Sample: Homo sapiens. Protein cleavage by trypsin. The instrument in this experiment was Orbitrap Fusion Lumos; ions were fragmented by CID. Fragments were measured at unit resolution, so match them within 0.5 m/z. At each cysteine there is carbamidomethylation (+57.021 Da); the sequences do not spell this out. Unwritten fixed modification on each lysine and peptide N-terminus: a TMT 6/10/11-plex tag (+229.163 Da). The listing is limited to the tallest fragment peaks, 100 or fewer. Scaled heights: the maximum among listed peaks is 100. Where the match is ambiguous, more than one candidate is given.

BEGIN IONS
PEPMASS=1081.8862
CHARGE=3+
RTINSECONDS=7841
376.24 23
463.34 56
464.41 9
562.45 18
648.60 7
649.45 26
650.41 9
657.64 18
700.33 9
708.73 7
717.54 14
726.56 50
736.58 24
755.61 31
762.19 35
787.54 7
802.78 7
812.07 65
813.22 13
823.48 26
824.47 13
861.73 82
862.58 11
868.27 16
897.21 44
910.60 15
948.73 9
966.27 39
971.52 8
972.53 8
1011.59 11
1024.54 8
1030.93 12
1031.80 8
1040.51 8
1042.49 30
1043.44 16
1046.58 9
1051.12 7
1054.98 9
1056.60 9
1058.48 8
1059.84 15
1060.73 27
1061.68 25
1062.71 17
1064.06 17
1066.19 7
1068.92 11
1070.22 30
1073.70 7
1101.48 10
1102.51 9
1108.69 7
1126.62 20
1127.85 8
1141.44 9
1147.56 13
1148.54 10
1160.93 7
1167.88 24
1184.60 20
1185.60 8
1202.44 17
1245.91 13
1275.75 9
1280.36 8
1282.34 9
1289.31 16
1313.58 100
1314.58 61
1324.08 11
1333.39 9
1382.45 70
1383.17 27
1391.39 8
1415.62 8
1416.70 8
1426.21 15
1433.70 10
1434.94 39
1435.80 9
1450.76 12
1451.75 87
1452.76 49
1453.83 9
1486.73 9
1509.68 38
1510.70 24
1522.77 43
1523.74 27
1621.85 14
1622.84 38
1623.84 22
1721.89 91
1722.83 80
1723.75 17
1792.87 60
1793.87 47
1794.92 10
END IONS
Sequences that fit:
#1 YSFWDQQEPVIVAPEVDTSSSSVSK [very strong]
Theoretical neutral mass: 3242.6389 Da
Bond coverage: 17 of 24
Precursor neutral mass: 3242.637 Da
Annotation: y(1) = 376.24, y(2) = 463.34, y(2) isotope = 464.41, y(3) = 562.45, y(4) = 649.45, y(4) isotope = 650.41, y(12)-H2O 2+ = 717.54, y(12) 2+ = 726.56, y(5) = 736.58, b(10) 2+ = 755.61, y(13) 2+ = 762.19, y(6) = 823.48, y(6) isotope = 824.47, b(12) 2+ = 861.73, y(15) 2+ = 868.27, b(13) 2+ = 897.21, y(7) = 910.60, y(17) 2+ = 966.27, y(8) = 1011.59, y(18) 2+ = 1030.93, b(6) = 1056.60, b(16) 2+ = 1059.84, y(9) = 1126.62, b(18) 2+ = 1167.88, b(7) = 1184.60, b(7) isotope = 1185.60, b(21)-H2O 2+ = 1289.31, b(8) = 1313.58, b(8) isotope = 1314.58, y(23) 2+ = 1383.17, b(23) 2+ = 1391.39, y(12)-H2O = 1433.70, b(24) 2+ = 1434.94, y(12) = 1451.75, y(12) isotope = 1452.76, b(10) = 1509.68, b(10) isotope = 1510.70, y(13) = 1522.77, y(13) isotope = 1523.74, y(14) = 1621.85, b(11) = 1622.84, b(11) isotope = 1623.84, b(12) = 1721.89, b(12) isotope = 1722.83, b(13) = 1792.87, b(13) isotope = 1793.87